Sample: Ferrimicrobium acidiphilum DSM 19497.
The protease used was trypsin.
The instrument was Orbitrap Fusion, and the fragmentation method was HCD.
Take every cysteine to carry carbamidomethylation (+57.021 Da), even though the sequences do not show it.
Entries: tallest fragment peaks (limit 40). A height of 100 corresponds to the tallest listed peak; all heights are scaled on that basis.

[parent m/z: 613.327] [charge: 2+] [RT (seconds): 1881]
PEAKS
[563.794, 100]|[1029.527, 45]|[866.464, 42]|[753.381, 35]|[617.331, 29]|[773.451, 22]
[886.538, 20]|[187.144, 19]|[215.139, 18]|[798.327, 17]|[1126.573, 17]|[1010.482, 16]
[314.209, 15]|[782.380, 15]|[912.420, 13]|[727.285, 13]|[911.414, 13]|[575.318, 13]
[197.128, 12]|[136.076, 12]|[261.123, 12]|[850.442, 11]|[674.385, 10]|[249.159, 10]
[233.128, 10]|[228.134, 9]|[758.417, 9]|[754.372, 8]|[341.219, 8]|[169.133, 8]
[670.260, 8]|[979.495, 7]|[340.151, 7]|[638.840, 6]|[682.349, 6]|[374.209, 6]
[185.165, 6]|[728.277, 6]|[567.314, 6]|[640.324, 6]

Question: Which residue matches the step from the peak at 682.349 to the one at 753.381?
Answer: Spacing 71.032 -> alanine (A), residue mass 71.037.

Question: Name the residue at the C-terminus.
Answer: Lysine, K.

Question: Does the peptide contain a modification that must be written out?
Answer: No, none.

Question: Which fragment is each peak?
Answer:
567.314  y5+
682.349  y6+ +D
753.381  y7+ +A
866.464  y8+ +L
1029.527  y9+ +Y
1126.573  y10+ +P
563.794  y10++
197.128  b2+ +VP
169.133  a2+
233.128  PY-CO internal
261.123  PY internal
374.209  PYL internal
136.076  imm. Y

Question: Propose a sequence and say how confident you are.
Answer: VPYLADYVASK (99%)
Likely also present: AGVIIVVPTTTR, 2+, precursor 613.88. Ions: b3+ 228.134, b4+ 341.219, y5+ 575.318, y6+ 674.385, y7+ 773.451, y8+ 886.538